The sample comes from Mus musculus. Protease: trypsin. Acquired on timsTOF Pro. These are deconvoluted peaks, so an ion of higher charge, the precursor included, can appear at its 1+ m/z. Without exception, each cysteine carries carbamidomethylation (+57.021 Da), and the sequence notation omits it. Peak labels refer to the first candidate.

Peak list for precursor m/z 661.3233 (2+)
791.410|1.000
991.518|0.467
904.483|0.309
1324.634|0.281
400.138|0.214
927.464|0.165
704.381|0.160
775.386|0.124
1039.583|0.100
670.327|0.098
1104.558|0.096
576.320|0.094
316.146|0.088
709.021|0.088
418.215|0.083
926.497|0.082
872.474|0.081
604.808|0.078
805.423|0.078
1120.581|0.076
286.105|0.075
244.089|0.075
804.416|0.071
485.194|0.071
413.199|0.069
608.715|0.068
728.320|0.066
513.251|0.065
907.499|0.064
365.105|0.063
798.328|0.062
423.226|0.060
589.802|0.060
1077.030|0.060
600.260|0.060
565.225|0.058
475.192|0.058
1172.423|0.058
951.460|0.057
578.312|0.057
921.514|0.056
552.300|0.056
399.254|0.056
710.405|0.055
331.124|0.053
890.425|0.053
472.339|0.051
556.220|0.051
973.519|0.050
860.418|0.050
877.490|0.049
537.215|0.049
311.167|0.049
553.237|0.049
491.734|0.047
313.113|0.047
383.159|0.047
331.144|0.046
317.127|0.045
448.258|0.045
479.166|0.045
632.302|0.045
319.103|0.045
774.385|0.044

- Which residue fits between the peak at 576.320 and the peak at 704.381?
  The separation is 128.061, consistent with glutamine (Q) at residue mass 128.059.

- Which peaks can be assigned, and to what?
  448.258 (y4) | 576.320 (y5 +Q) | 704.381 (y6 +Q) | 791.410 (y7 +S) | 904.483 (y8 +L) | 991.518 (y9 +S) | 331.124 (b3 +SDQ) | 774.385 (y7-NH3) | 973.519 (y9-H2O) | 313.113 (b3-H2O) | 400.138 (b4-H2O) | 600.260 (b6-H2O) | 728.320 (b7-H2O) | 317.127 (internal QMG) | 475.192 (internal SQQM)

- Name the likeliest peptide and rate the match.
  SDQSLSQQMGLK
Chance of being right: 99%
Alternative assignments: none

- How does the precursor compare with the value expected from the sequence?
  The m/z should be 661.3245 in theory, so the error is -1.8 ppm.

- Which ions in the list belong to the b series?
  b3.

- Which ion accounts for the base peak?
  m/z 791.410 is assigned as y7, that is, the last 7 residues (SQQMGLK), charge 1+.

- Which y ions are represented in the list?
  y4, y5, y6, y7, y8 and y9.